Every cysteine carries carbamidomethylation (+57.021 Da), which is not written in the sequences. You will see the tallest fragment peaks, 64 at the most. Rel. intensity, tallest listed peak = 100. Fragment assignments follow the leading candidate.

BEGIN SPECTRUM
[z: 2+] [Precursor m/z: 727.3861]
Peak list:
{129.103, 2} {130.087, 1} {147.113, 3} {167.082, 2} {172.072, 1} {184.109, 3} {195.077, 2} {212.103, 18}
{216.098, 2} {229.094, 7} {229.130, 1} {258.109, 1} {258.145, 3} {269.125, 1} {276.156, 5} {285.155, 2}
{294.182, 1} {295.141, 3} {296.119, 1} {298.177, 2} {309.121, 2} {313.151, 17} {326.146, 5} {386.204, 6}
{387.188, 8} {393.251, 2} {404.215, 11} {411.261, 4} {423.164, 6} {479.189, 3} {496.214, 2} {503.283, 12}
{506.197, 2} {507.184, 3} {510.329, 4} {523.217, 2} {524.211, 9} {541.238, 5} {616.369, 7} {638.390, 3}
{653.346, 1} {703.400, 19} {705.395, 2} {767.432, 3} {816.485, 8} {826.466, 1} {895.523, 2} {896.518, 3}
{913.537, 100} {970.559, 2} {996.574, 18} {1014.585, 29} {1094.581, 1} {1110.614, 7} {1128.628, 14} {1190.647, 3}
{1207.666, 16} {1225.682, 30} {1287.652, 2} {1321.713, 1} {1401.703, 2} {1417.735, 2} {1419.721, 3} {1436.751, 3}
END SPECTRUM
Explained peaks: 147.113 y1 +K, 276.156 y2 +E, 404.215 y3 +Q, 503.283 y4 +V, 616.369 y5 +L, 703.400 y6 +S, 816.485 y7 +L, 913.537 y8 +P, 1014.585 y9 +T, 1128.628 y10 +N, 1225.682 y11 +P, 229.094 b3 +GGN, 326.146 b4 +P, 541.238 b6 +NT, 129.103 y1-H2O, 130.087 y1-NH3, 258.145 y2-H2O, 386.204 y3-H2O, 387.188 y3-NH3, 895.523 y8-H2O, 896.518 y8-NH3, 996.574 y9-H2O, 1110.614 y10-H2O, 1207.666 y11-H2O, 1321.713 y12-H2O, 309.121 b4-NH3, 423.164 b5-NH3, 524.211 b6-NH3, 172.072 internal GN, 184.109 internal NP-CO, 212.103 internal NP, 216.098 internal NT, 258.109 internal QE, 269.125 internal GNP, 295.141 internal PNT-H2O, 298.177 internal PLS, 313.151 internal PNT, 411.261 internal PLSL, 510.329 internal PLSLV, 638.390 internal PLSLVQ
Peptide call: GGNPNTPLSLVQEK - secure
Mods: none
Formula: C62H104N18O22
Calculated monoisotopic mass: 1452.7573 Da
Precursor mass error: +0.3 ppm
Intensity explained: 89%
Backbone bonds with an ion: 11 of 13
Protein match: Neurofilament heavy polypeptide-like isoform X1 (LOC113505738, A0A7E5WU28)

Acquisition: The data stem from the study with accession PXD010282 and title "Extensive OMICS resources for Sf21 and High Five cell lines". The study covers Spodoptera frugiperda and Trichoplusia ni. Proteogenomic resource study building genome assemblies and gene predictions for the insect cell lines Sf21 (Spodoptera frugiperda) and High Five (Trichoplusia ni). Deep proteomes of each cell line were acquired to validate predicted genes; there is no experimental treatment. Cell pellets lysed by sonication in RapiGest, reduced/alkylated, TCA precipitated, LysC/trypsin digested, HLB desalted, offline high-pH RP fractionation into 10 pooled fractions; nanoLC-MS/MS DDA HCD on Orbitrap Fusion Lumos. Experimental condition: strain: High Five; material: cells; extract: tryptic peptides, high pH reversed-phase prefractionated; method: MaxQuant Andromeda peak list, HCD FTMS. The peptides come from proteins digested with trypsin. Note that fragments of known charge are reported as if singly charged.